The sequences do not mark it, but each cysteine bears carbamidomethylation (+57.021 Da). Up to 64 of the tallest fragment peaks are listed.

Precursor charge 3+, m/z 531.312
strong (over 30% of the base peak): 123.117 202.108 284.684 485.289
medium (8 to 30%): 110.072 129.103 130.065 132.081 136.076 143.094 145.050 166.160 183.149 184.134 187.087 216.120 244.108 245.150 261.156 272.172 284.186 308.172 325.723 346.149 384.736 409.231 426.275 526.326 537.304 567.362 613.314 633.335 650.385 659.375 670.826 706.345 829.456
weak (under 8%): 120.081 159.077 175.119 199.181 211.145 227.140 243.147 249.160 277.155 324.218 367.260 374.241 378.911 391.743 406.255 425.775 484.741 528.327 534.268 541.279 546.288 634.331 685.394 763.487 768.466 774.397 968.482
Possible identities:
- AVHPEVPVIIYINK (99%)
Modified residues: none; Calculated monoisotopic mass: 1590.9134 Da; Share of listed intensity explained: 16%; Stretches of unproven order: A1-H3, P4-E5, P7-V8, N13-K14
Fragment annotation:
110.072  H immonium
129.103  y1-H2O
136.076  Y immonium
243.147  y2-H2O
261.156  y2
308.172  b3
374.241  y3
534.268  b5
537.304  y4
633.335  b6
650.385  y5
829.456  b8

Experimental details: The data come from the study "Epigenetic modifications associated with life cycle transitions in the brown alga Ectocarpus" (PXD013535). The sample was taken from Ectocarpus siliculosus. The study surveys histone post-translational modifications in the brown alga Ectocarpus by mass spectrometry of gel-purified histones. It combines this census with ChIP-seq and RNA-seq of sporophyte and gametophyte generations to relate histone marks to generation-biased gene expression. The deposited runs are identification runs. The sample: strain: Ec32; material: histones from isolated nuclei; extract: acid-extracted histones, SDS-PAGE gel band, protease digest. Cleavage enzyme: trypsin. Spectra were recorded on Q Exactive HF-X using HCD fragmentation.